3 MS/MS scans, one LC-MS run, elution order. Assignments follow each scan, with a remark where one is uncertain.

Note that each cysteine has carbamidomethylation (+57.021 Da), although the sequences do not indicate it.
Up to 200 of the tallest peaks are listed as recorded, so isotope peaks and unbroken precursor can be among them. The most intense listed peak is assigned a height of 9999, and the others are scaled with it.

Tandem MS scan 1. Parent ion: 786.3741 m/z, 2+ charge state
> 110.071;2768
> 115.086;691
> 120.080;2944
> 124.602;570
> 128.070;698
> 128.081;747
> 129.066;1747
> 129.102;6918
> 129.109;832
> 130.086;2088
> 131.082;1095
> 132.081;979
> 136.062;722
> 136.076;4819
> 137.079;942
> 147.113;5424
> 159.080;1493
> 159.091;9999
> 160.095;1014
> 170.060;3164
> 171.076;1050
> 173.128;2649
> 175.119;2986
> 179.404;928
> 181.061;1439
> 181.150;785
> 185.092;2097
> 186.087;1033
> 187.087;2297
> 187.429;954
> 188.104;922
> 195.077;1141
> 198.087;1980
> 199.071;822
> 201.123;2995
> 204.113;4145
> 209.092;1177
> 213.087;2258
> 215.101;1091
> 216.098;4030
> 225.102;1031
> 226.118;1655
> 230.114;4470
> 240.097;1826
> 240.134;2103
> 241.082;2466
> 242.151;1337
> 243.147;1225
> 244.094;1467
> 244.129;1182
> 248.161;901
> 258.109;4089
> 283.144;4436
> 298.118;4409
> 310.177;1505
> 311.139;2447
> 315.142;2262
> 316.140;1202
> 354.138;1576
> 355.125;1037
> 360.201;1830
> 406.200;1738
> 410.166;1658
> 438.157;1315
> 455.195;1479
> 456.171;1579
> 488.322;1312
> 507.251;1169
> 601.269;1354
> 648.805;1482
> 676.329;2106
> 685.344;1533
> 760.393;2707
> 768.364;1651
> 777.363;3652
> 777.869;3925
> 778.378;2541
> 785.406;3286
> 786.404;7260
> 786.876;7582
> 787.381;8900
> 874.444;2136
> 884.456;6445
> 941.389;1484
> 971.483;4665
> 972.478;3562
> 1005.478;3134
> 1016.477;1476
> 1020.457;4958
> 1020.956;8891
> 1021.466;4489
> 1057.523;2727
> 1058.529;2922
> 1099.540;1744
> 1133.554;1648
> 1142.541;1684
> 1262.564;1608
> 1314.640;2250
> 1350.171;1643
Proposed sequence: QENTQSP(ox)YNLAYK
Confidence: moderate
Next best: none
Fragment assignments: 147.113 = y(1) | 310.177 = y(2) | 884.456 = y(7) | 971.483 = y(8) | 1099.540 = y(9) | 1314.640 = y(11) | 258.109 = b(2) | 1262.564 = b(11) | 129.102 = y(1)-H2O | 130.086 = y(1)-NH3 | 240.097 = b(2)-H2O | 241.082 = b(2)-NH3 | 354.138 = b(3)-H2O | 355.125 = b(3)-NH3 | 456.171 = b(4)-NH3 | 230.114 = a(2) | 777.363 = p-H2O++ | 136.076 = imm(Y) | 137.079 = imm(Y) iso1 | 777.869 = p-H2O++ iso1 | 778.378 = p-H2O++ iso2

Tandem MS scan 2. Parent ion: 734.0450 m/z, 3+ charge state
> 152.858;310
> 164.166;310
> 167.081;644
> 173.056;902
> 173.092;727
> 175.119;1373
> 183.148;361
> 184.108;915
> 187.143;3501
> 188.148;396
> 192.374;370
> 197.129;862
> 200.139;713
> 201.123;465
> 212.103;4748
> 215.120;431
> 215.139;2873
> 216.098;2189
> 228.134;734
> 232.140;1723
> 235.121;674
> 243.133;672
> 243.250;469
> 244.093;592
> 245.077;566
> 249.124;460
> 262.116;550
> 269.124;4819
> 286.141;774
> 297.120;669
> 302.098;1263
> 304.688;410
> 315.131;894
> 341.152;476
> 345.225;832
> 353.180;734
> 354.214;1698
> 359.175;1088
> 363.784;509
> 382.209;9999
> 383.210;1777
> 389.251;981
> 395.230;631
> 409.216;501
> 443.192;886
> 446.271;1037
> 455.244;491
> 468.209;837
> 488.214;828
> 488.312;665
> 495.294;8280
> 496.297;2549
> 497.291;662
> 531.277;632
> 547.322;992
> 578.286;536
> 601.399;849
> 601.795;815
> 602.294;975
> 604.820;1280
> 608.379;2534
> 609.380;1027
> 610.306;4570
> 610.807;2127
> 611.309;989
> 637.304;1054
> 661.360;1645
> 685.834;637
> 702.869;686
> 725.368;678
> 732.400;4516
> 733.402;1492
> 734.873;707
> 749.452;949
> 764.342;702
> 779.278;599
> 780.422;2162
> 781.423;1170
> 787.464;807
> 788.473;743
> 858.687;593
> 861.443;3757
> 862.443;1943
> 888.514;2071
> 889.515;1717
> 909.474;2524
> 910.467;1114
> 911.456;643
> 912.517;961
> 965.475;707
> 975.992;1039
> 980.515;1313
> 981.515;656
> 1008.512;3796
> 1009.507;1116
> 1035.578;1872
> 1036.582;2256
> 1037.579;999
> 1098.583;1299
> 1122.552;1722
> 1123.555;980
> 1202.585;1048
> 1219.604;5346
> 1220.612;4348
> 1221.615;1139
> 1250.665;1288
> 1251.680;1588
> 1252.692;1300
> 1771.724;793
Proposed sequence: unassigned

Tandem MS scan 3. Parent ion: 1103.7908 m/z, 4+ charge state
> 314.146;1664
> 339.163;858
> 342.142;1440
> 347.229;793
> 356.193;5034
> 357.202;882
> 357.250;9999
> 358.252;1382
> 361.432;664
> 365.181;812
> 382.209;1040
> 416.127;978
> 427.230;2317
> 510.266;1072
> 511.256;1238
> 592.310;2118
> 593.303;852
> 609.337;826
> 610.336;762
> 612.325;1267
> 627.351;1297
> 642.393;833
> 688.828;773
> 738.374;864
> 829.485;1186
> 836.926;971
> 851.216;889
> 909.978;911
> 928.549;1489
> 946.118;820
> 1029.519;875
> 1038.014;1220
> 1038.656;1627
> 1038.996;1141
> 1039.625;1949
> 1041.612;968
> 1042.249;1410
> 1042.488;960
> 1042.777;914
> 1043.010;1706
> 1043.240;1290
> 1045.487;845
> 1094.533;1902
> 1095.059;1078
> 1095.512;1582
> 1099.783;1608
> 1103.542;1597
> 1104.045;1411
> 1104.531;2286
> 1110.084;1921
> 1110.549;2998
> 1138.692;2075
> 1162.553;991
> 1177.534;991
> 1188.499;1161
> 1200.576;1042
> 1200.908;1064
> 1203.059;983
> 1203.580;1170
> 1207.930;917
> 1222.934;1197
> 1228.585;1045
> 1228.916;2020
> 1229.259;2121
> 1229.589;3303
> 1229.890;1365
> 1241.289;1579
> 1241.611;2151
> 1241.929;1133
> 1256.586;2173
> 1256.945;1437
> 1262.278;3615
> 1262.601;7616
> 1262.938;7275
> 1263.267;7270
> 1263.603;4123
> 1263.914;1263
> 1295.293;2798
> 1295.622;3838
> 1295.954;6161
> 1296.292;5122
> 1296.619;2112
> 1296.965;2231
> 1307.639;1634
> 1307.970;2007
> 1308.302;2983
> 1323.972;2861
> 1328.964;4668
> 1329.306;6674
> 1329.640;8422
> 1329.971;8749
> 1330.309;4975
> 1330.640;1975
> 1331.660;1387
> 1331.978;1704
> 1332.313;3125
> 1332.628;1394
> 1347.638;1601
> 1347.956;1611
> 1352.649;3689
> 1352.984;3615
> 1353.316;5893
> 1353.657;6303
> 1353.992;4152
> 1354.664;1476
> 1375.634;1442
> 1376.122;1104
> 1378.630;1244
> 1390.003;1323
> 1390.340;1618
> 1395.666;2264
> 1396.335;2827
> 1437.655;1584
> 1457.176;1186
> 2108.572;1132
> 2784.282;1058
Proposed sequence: LNQATVTSNRPGLFYGQ(deam)CSEICGSNHSFM(ox)PIVLEMVPLK
Confidence: low
Next best: LNQATVTSNRPGLFYGQCSEICGSNHSFM(ox)PIVLEMVPLK with an M+1 precursor [very low]; LNQATVTSNRPGLFYGQCSEICGSN(deam)HSFM(ox)PIVLEMVPLK [very low]; LNQATVTSN(deam)RPGLFYGQCSEICGSNHSFM(ox)PIVLEMVPLK [very low]
Fragment assignments for the leading candidate: 357.250 = y(3) | 829.485 = y(7) | 928.549 = y(8) | 1138.692 = y(10) | 1038.014 = y(18)++ | 1094.533 = y(19)++ | 1375.634 = y(24)++ | 1457.176 = y(25)++ | 1395.666 = y(37)+++ | 356.193 = b(3) | 427.230 = b(4) | 627.351 = b(6) | 1378.630 = b(25)++ | 1352.649 = b(36)+++ | 339.163 = b(3)-NH3 | 510.266 = b(5)-H2O | 511.256 = b(5)-NH3 | 609.337 = b(6)-H2O | 314.146 = NQA internal | 358.252 = y(3) iso1 | 1352.984 = b(36)+++ iso1 | 1353.316 = b(36)+++ iso2 | 1353.657 = b(36)+++ iso3

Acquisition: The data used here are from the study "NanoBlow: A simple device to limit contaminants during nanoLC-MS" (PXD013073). Organism: Mus musculus. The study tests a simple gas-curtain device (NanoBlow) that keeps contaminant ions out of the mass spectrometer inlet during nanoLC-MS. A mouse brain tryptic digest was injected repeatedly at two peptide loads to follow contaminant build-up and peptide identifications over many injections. Recorded for this sample: material: brain tryptic digest; dose: 100 ng peptide injected. Proteins were digested with trypsin. MS/MS on Q Exactive, fragmentation by HCD.